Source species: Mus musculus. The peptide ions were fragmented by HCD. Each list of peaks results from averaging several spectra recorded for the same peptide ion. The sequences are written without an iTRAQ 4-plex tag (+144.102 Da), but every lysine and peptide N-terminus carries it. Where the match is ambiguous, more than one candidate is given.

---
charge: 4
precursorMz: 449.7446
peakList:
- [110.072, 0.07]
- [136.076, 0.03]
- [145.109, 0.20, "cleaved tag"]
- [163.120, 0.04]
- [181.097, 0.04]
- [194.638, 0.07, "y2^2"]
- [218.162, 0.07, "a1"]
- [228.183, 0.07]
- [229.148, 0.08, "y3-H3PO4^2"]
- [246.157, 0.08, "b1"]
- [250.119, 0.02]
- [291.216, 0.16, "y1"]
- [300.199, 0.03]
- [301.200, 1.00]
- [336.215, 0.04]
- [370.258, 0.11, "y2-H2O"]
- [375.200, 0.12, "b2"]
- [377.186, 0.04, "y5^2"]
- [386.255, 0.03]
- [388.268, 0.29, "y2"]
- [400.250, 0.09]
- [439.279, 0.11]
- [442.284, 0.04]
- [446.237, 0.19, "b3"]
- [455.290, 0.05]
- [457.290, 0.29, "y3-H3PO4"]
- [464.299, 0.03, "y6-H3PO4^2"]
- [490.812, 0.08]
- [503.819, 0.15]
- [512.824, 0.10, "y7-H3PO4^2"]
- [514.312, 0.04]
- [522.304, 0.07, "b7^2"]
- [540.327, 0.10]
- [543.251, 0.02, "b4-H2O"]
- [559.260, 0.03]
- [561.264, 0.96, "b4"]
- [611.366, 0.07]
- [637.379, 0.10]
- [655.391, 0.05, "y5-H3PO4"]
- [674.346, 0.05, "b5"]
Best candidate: TEADLPKPTS[Phospho]PK, probability 98%
Molecular formula: C68[13C]9H131N17[15N]3O26P | Matched intensity: 57% | Protein match: SH3 domain-binding protein 1 (Sh3bp1, P55194) | Species: Mus musculus | Order not shown by the fragments: P6-K7, P8-S10